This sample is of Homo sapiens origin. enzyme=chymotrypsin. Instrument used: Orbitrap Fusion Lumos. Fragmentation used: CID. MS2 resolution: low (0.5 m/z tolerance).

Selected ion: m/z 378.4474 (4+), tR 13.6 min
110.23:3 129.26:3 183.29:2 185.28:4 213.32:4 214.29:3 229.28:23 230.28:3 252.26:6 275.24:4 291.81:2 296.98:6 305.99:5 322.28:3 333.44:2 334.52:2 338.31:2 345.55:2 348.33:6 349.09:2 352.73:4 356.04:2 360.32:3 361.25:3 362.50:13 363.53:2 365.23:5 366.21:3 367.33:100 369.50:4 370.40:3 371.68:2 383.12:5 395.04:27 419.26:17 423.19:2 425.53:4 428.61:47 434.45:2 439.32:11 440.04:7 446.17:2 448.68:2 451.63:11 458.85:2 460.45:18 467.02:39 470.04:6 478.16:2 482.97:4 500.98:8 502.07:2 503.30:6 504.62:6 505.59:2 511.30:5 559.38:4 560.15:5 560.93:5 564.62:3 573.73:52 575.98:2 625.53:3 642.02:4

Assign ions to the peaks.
{"y2": 229.28, "y4": 503.30, "y7²⁺": 395.04, "y8²⁺": 451.63, "b3": 383.12, "b4": 511.30, "b6²⁺": 362.50, "b8²⁺": 439.32, "b10²⁺": 573.73, "b11³⁺": 428.61}

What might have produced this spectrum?
HNMKVLPGMHHPI
Conf.: 99%

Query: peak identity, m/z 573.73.
The ion observed at m/z 573.73 is b10²⁺. It represents the first 10 residues (HNMKVLPGMH), charge 2+.